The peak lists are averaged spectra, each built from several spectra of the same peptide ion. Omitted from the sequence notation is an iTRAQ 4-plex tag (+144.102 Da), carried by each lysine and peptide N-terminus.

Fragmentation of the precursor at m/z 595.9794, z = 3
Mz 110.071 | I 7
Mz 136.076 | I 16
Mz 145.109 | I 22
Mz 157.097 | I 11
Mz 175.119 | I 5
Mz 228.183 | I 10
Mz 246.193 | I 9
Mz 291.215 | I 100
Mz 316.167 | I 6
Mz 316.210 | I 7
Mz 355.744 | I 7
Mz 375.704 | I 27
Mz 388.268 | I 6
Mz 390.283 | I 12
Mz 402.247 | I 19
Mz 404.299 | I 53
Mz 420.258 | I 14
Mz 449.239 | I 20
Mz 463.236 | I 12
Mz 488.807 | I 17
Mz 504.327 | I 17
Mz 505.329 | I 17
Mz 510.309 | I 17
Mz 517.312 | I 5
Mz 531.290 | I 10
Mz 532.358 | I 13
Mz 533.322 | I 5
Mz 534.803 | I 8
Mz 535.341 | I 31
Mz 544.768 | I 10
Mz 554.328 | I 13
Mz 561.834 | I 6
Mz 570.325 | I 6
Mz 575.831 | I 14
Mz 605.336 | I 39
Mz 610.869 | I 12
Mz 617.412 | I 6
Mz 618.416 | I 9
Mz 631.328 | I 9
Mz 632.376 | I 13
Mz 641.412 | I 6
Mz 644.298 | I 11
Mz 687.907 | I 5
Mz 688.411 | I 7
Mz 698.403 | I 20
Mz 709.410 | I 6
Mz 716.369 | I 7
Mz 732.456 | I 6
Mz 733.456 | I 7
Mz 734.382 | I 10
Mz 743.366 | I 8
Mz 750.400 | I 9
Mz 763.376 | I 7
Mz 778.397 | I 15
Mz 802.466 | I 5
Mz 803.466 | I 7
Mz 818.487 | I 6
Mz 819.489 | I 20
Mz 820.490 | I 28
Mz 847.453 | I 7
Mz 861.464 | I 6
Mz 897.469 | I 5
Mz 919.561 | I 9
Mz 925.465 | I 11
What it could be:
1) DRTNFFYYMLK (0.99)
Elemental formula: C79[13C]6H124N18[15N]2O20S; Monoisotopic mass: 1784.9163 Da
Labelled peaks: y1+ (291.215), y2+ (404.299), y3+ (535.341), y4+ (698.403), y5+ (861.464), b4+ (631.328), b4++ (316.167), b5+ (778.397), b6+ (925.465), b6++ (463.236), b7++ (544.768), a5+ (750.400), a6+ (897.469), Imm-Y (136.076), whole tag (145.109)

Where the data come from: The biological source of the sample is Plasmodium falciparum. Fragmentation used: HCD.